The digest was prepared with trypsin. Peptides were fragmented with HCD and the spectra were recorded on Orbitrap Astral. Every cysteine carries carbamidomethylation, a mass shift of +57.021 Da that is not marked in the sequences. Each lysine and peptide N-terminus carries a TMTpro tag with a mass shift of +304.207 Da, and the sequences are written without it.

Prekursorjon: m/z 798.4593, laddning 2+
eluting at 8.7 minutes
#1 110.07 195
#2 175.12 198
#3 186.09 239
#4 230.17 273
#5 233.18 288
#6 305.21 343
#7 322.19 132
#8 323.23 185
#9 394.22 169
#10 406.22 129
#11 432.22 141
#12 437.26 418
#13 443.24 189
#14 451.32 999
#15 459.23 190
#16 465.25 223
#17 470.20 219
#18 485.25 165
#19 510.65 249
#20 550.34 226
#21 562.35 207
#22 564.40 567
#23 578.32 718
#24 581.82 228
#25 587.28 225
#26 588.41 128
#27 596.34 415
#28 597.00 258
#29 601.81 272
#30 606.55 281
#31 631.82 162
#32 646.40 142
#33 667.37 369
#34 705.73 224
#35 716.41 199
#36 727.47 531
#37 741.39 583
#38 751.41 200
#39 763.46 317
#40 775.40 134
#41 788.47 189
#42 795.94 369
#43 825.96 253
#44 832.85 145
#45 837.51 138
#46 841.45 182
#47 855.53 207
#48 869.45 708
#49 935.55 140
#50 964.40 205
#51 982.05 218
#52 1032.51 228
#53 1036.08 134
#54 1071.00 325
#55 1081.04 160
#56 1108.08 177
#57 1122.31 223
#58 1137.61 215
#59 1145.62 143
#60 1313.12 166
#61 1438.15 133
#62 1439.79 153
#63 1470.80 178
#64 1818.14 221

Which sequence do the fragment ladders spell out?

For precursor m/z 798.4593 and charge 2+: neutral mass 1594.904 Da.

Reading from the C-terminal end, the y series starts at water plus a proton (19.018):
y1 451.32: +432.30 = K(+304.21)
y2 564.40: +113.08 = L/I
y3 727.47: +163.07 = Y
y4 855.53: +128.06 = Q
Difference between MH+ and the last y ion: 740.38 = residues not identified by this step

Stepping through the b ions from the N-terminus, beginning from a proton (1.007):
b1 465.25: +464.24 = C(+57.02) with the terminal +304.21
b2 578.32: +113.07 = L/I
b3 741.39: +163.07 = Y
b4 869.45: +128.06 = Q
b5 1032.51: +163.06 = Y
Last b ion to whole peptide (MH+, less water): 545.39 = a gap, perhaps K(+304.21) + L/I

Assigned peptide CLYQYLK, theoretical mass 1594.904 Da. The ladders do not distinguish L from I.

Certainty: confident, 99%
Peak labels: y1 (451.32), y2 (564.40), y3 (727.47), y4 (855.53), b1 (465.25), b2 (578.32), b3 (741.39), b4 (869.45), b5 (1032.51), b6 (1145.62), y4-H2O (837.51), a1 (437.26), a2 (550.34), a4 (841.45), tag ion (305.21)